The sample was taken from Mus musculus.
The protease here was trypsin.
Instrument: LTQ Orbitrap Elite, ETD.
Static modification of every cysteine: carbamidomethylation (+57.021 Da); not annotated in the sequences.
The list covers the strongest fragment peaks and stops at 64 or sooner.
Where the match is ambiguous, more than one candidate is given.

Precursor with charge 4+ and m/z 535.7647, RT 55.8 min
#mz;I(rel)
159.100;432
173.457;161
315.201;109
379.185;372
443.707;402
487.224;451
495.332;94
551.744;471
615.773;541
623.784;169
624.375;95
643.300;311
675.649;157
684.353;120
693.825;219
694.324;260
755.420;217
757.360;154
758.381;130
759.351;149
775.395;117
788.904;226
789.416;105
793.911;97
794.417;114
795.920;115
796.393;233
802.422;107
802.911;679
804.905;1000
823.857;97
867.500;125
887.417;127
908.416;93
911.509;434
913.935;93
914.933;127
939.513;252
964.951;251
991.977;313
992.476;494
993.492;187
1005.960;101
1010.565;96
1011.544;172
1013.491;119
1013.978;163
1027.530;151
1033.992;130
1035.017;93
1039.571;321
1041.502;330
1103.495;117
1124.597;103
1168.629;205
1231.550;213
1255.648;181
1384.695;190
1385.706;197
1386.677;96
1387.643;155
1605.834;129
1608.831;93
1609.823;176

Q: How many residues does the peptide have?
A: 18 residues.

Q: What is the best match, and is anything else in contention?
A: VIPAPEMRQESEQGPCRR
Estimated confidence: 0.99
Other contenders: none

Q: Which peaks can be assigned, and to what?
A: 615.773 (z10++); 992.476 (c17++ isotope); 551.744 (z9++); 487.224 (z8++); 911.509 (c8); 159.100 (z1); 443.707 (z7++); 379.185 (z6++); 1039.571 (c9); 991.977 (c17++); 694.324 (z11++ isotope); 693.825 (z11++); 755.420 (c7); 1231.550 (z10+H); 1168.629 (c10); 1385.706 (c12 isotope); 1384.695 (c12); 1255.648 (c11); 675.649 (z17+++); 1387.643 (z11+H); 757.360 (z6); 759.351 (z12++); 887.417 (z7+H); 1103.495 (z9+H); 315.201 (z2); 823.857 (z13++); 624.375 (c6); 495.332 (c5); 913.935 (c16++)

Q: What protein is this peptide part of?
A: Insulin-like growth factor-binding protein 5 (Igfbp5, Q07079), residues 176 to 193.

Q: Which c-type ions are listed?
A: c5, c6, c7, c8, c9, c10, c11, c12, c16 and c17.

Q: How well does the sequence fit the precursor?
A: The computed m/z is 535.7651; the error is therefore -0.8 ppm.